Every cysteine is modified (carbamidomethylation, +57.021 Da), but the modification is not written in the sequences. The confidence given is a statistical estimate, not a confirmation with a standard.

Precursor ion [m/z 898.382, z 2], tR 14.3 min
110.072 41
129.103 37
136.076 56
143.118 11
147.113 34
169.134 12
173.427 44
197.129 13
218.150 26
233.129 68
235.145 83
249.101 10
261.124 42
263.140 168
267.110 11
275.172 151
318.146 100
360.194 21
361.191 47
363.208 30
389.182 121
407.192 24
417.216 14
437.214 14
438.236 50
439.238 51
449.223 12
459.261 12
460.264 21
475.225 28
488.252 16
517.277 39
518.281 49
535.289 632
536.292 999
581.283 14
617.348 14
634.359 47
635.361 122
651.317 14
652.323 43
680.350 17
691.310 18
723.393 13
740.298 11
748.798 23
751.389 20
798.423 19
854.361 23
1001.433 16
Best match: GLEHNDEFYTDENGR
Assignment confidence: 85%
Other possibilities: another sequence or form (15%)
Modifications: none; Elemental formula: C75H106N22O30; Theoretical neutral mass: 1794.7445 Da; Share of listed intensity explained: 6%; Precursor neutral mass: 1794.749 Da; Termini: one end was not made by the enzyme; Order taken from the database: G1-E3, N5-E7, Y9-D11, E12-R15
Interpreted peaks: 136.076 immonium Y | 110.072 immonium H | 475.225 y4 | 854.361 y7 | 748.798 y12++ | 1001.433 y8 | 437.214 b4 | 143.118 a2 | 740.298 y12-NH3++

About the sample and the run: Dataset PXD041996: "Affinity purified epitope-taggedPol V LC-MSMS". Source organism: Arabidopsis thaliana. Conditions of this sample: strain: T87 cell line; material: cultured cells; genotype: stably expressing 3xFLAG-10xHis-NRPE1 and GFP; extract: anti-FLAG affinity purified Pol V complex; medium: JPL3 medium. The enzyme used for digestion was trypsin. Instrument: Q Exactive; fragmentation: HCD.